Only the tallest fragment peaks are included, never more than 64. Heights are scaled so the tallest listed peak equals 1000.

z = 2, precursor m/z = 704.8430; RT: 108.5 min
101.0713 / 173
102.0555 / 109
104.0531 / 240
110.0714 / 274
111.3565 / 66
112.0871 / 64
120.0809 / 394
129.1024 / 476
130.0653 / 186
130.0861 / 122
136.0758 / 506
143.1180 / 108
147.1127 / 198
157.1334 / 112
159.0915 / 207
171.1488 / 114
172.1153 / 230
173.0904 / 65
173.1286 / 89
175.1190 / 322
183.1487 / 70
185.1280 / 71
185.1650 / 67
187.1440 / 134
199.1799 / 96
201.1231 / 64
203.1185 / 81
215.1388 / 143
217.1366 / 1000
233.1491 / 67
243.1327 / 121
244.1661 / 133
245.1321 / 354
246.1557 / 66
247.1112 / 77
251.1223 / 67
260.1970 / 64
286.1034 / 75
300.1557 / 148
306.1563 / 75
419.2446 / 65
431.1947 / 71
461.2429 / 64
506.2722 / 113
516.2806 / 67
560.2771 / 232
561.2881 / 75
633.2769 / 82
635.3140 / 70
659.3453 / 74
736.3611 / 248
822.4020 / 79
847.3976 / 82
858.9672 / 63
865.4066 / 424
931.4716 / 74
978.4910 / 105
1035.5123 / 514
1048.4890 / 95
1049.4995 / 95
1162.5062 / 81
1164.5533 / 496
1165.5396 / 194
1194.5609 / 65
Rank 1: MLEGLETESLMR - 99%
Modified residues: none
Theoretical neutral mass: 1407.6738 Da
Precursor mass error: -1.7 ppm
Share of listed intensity explained: 43%
Observed mass: 1407.671 Da
Order not shown by the fragments: M1-L2
Identified fragments:
102.0555  immonium E
104.0531  immonium M
112.0871  immonium R-NH3
175.1190  y1
217.1366  a2
245.1321  b2
300.1557  int(LEG)
306.1563  y2
419.2446  y3
431.1947  b4
506.2722  y4
635.3140  y5
736.3611  y6
847.3976  y7-H2O
865.4066  y7
978.4910  y8
1035.5123  y9
1164.5533  y10

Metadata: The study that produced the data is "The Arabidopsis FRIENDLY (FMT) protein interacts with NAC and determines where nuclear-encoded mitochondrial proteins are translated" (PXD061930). Species of origin: Arabidopsis thaliana. Sample conditions: material: seedlings; time: 8 days growth, 6 h biotin labelling; medium: liquid medium; extract: streptavidin-purified biotinylated proteins, on-bead trypsin digest. The peptides result from digestion with trypsin. Source instrument: Q Exactive Plus.